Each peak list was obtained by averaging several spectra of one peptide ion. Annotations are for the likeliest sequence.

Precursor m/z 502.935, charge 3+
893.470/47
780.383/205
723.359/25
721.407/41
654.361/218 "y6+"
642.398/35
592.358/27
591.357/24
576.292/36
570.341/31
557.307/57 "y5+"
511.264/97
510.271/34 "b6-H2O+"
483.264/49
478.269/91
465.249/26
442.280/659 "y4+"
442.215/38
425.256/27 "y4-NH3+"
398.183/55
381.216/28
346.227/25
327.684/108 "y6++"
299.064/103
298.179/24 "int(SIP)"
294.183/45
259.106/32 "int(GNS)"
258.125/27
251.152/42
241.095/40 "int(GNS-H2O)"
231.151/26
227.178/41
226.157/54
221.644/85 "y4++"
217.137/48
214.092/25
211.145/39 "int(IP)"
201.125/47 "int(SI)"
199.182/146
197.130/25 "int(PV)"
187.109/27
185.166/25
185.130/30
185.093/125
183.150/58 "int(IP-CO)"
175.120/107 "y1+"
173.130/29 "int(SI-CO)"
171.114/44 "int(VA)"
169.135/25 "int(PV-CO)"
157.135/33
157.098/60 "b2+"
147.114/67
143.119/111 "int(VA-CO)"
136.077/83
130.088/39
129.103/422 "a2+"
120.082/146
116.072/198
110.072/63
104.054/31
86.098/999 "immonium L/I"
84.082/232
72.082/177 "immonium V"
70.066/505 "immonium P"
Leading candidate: GVGNSIPDIPDPVAR
Assignment confidence: probable, 90%
Runners-up: none in contention
Backbone bonds with an ion: 5 of 14

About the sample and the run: Sample organism: Escherichia coli. MS2 fragmentation method: HCD.